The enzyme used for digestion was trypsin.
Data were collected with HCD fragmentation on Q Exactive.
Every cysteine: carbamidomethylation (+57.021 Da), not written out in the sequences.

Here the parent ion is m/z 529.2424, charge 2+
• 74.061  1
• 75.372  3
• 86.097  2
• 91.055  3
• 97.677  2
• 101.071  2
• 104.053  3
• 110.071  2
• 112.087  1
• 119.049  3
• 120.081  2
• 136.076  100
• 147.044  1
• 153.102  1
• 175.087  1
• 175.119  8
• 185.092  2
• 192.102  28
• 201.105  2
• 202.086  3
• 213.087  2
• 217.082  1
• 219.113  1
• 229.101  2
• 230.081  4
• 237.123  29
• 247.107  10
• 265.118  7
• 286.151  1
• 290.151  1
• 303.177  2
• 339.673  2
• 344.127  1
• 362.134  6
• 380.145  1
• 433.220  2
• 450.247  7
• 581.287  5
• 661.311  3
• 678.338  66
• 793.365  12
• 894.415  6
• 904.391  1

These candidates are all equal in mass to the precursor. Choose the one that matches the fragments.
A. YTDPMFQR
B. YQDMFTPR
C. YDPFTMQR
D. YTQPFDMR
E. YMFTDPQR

YTDPMFQR, listed as A. Compare the matched b and y ions: 10 for A, 2 for B, 3 for C, 4 for D and 3 for E.

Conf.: 99%
Fragment matches: imm Y 136.076 | y(5) 678.338 | a(2) 237.123 | y(6) 793.365 | b(2)-H2O 247.107 | y(1) 175.119 | y(3) 450.247 | b(2) 265.118 | b(3)-H2O 362.134 | y(7) 894.415 | y(4) 581.287 | imm M 104.053 | y(5)-NH3 661.311 | PM-CO internal 201.105 | y(2) 303.177 | PM internal 229.101 | DP-CO internal 185.092 | y(3)-NH3 433.220 | imm F 120.081 | y(5)²⁺ 339.673 | imm Q 101.071 | DP internal 213.087 | b(3) 380.145 | y(2)-NH3 286.151 | TD internal 217.082 | imm T 74.061 | imm R-NH3 112.087 | DPM internal 344.127